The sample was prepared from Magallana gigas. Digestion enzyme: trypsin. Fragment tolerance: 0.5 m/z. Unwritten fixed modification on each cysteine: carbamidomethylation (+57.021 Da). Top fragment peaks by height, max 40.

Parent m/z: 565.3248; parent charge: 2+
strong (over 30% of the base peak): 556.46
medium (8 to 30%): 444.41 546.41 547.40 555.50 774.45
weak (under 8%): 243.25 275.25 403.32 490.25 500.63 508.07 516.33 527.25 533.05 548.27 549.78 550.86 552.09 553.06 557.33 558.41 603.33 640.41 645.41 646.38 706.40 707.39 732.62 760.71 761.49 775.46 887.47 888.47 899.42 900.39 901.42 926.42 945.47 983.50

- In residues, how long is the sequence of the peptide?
  9 residues long.

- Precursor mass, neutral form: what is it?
  That works out to 1128.635 Da: (m/z − 1.00728) × 2.

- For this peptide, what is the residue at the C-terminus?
  K = lysine.

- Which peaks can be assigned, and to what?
  275.25 is y2 +QK; 403.32 is y3 +K; 516.33 is y4 +I; 645.41 is y5 +E; 774.45 is y6 +E; 887.47 is y7 +L; 444.41 is y7(2+); 243.25 is b2 +EL; 556.46 is prec-H2O(2+); 646.38 is y5 M+1; 775.46 is y6 M+1; 888.47 is y7 M+1

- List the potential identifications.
  1) ELLEEIKQK	0.99

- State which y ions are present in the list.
  y2, y3, y4, y5, y6 and y7.